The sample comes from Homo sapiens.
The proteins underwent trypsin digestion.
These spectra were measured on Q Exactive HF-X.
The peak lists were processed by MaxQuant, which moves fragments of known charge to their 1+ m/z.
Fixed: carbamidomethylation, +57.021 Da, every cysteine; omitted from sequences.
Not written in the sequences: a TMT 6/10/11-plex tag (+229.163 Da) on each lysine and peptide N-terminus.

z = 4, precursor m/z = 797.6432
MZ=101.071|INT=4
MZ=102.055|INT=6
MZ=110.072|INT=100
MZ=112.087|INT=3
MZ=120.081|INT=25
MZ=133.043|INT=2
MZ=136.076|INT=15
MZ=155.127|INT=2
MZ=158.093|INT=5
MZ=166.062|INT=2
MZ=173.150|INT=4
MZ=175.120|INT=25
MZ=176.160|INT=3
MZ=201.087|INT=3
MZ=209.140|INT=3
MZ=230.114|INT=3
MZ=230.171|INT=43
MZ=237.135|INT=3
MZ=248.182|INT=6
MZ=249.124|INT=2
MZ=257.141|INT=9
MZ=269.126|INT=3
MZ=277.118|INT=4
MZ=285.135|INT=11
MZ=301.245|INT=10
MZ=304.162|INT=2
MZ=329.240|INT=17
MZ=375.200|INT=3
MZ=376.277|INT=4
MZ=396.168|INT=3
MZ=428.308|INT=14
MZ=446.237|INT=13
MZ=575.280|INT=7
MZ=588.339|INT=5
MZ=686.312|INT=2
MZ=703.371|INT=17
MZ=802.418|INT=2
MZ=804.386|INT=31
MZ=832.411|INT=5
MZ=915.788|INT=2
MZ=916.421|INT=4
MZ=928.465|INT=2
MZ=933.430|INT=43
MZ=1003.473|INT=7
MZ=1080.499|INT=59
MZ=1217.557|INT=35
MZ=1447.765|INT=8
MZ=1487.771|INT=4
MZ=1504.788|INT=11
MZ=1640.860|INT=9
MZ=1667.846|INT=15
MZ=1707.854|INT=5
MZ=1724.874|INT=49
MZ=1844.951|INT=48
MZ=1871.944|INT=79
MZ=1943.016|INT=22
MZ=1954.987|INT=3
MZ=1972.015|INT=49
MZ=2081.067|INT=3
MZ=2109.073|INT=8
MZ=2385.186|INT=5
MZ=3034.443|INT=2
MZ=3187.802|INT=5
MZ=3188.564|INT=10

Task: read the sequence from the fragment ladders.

For precursor m/z 797.6432 and charge 4+: neutral mass 3186.544 Da.

y ladder, starting at 19.018 for water plus a proton, read from the C-terminus:
y1 175.120: +156.102 = R
y2 304.162: +129.042 = E
y3 375.200: +71.038 = A
y4 446.237: +71.037 = A
y5 575.280: +129.043 = E
y7 804.386: +229.106 = a gap consistent with Q + T
y8 933.430: +129.044 = E
y9 1080.499: +147.069 = F
y10 1217.557: +137.058 = H
Difference between MH+ and the last y ion: 1969.99 = residues left unassigned

b ions, from the N-terminus, starting at a proton (1.007):
b1 329.240: +328.233 = V with the terminal +229.16
b2 428.308: +99.068 = V
b3 588.339: +160.031 = C(+57.02)
b4 703.371: +115.032 = D
b5 832.411: +129.040 = E
b7 1003.473: +171.062 = a gap consistent with G + N
b9 1447.765: +444.292 = a gap consistent with K(+229.16) + S
b10 1504.788: +57.023 = G
b11 1667.846: +163.058 = Y
b12 1724.874: +57.028 = G
b13 1871.944: +147.070 = F

Across the two ladders, b 1871.944 to the complement of y 1217.557: 99.06 = V

These steps get as far as VVCDE(171.062 Da)(444.292 Da)GYGFVHFE(229.106 Da)EAAER, leaving the gaps open.

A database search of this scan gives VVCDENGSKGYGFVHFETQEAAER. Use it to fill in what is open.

NG weighs 171.064, for the gap of 171.062.
SK[+229.1629] weighs 444.290, for the gap of 444.292.
TQ weighs 229.106, for the gap of 229.106.
The peptide's calculated mass is 3186.545 Da.

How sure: 0.99
Peak assignments:
101.07 Imm-Q
102.06 Imm-E
110.07 Imm-H
112.09 Imm-R-NH3
120.08 Imm-F
133.04 Imm-C(cam)
136.08 Imm-Y
158.09 y1-NH3+
175.12 y1+
201.09 internal EA
209.14 internal VH-CO
230.11 internal TQ
230.17 cleaved tag
237.14 internal VH
249.12 internal FE-CO
257.14 internal HF-CO
277.12 internal FE
285.14 internal HF
301.25 a1+
304.16 y2+
329.24 b1+
375.20 y3+
428.31 b2+
446.24 y4+
575.28 y5+
588.34 b3+
686.31 y6-NH3+
703.37 b4+
804.39 y7+
832.41 b5+
933.43 y8+
1003.47 b7+
1080.50 y9+
1217.56 y10+
1447.77 b9+
1487.77 b10-NH3+
1504.79 b10+
1667.85 b11+
1707.85 b12-NH3+
1724.87 b12+
1871.94 b13+